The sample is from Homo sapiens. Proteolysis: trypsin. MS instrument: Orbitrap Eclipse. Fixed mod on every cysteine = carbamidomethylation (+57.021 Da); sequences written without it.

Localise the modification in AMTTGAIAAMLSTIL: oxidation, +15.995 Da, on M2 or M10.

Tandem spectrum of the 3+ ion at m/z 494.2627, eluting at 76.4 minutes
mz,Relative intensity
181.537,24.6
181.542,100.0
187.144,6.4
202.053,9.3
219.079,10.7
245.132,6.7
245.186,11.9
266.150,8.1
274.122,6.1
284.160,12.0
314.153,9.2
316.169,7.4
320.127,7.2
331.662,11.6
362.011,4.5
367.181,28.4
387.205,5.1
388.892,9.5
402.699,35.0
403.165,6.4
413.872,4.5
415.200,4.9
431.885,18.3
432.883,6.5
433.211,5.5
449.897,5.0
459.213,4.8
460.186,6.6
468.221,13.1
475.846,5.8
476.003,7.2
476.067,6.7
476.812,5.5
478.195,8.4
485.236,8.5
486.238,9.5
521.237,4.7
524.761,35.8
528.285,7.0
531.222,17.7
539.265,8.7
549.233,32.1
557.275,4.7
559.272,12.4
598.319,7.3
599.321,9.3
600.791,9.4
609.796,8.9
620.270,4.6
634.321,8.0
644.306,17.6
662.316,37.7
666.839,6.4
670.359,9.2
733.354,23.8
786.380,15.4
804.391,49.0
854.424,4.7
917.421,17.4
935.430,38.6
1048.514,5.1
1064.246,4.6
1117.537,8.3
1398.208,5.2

A modification at M2 accounts for b6 at 549.233, b7 at 662.316 and b9 at 804.391, whereas one at M10 does not. Modification site M2, peptide AM(+15.99)TTGAIAAMLSTIL.

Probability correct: 99%
Fragment assignments: 245.186 y2 +IL; 219.079 b2 +AM(+15.99); 320.127 b3 +T; 478.195 b5 +TG; 549.233 b6 +A; 662.316 b7 +I; 733.354 b8 +A; 804.391 b9 +A; 935.430 b10 +M; 1048.514 b11 +L; 403.165 b4-H2O; 460.186 b5-H2O; 485.236 b6-CH4SO; 531.222 b6-H2O; 598.319 b7-CH4SO; 644.306 b7-H2O; 786.380 b9-H2O; 917.421 b10-H2O; 1117.537 b12-H2O; 521.237 a6; 634.321 a7; 274.122 int AAM; 316.169 int AML; 387.205 int IAAM; 433.211 int MLST